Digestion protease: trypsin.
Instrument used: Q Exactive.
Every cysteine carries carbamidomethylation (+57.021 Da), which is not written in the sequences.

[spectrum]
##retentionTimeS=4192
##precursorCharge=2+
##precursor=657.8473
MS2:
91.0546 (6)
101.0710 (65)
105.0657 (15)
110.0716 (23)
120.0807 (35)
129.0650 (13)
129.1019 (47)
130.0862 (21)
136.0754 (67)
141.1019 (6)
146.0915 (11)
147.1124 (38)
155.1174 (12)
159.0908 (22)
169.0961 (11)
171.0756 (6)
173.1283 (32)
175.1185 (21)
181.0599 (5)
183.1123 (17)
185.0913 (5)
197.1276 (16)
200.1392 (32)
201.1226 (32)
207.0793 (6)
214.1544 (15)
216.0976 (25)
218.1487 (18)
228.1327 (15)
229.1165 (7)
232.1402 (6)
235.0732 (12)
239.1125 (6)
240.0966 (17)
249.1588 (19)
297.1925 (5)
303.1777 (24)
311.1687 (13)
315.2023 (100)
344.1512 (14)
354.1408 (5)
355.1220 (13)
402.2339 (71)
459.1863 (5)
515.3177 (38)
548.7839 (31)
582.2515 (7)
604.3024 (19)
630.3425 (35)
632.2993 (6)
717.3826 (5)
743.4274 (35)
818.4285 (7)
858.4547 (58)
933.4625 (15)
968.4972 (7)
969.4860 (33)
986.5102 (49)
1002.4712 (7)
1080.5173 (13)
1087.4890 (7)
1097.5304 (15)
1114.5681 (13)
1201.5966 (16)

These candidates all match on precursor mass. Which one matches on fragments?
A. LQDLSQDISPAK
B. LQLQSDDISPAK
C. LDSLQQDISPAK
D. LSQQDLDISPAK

D, peptide LSQQDLDISPAK.

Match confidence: confident, 99%
Peak identities: 147.1124 is y1 | 218.1487 is y2 | 315.2023 is y3 | 402.2339 is y4 | 515.3177 is y5 | 630.3425 is y6 | 743.4274 is y7 | 858.4547 is y8 | 986.5102 is y9 | 1114.5681 is y10 | 1201.5966 is y11 | 201.1226 is b2 | 129.1019 is y1-H2O | 130.0862 is y1-NH3 | 200.1392 is y2-H2O | 297.1925 is y3-H2O | 968.4972 is y9-H2O | 969.4860 is y9-NH3 | 548.7839 is y10-H2O++ | 183.1123 is b2-H2O | 311.1687 is b3-H2O | 1080.5173 is b10-NH3 | 173.1283 is a2 | 141.1019 is int. PA-CO | 169.0961 is int. PA | 185.0913 is int. SP | 216.0976 is int. SQ | 229.1165 is int. DL | 101.0710 is immonium Q